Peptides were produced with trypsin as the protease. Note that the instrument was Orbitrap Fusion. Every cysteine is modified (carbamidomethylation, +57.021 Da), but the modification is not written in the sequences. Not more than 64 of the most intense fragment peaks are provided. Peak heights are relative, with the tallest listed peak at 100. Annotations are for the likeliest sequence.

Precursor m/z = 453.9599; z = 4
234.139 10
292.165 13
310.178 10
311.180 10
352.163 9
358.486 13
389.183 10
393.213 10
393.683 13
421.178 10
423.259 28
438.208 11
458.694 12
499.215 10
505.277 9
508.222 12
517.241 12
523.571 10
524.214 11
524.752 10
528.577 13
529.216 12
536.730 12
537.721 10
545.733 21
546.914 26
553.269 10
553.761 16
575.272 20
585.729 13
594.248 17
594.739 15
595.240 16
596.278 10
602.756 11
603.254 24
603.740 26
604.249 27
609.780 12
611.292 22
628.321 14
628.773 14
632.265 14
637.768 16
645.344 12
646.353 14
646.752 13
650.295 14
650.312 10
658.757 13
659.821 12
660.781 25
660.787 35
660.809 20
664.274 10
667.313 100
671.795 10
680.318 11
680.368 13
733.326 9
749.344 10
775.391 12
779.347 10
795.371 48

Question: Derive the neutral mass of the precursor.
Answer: It comes to 1811.810 Da, via (m/z − 1.00728) × 4.

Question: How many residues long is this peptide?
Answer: 17 residues long.

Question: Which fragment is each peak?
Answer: 292.165 y2-H2O; 310.178 y2; 423.259 y3; 528.577 y14^3; 536.730 b11-H2O^2; 545.733 b11^2; 594.248 b12-H2O^2; 594.739 b12-NH3^2; 595.240 b12-NH3^2 iso1; 596.278 b7; 603.254 b12^2; 671.795 y12-NH3^2; 680.318 y12^2; 733.326 b8

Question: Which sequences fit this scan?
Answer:
- GTASHAAHQNDDNALYK (confidence 99%)

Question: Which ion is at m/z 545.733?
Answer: m/z 545.733 corresponds to b11^2, i.e. the first 11 residues (GTASHAAHQND), charge 2+.

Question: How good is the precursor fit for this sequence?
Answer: The calculated m/z is 453.9619, so the error is -4.5 ppm.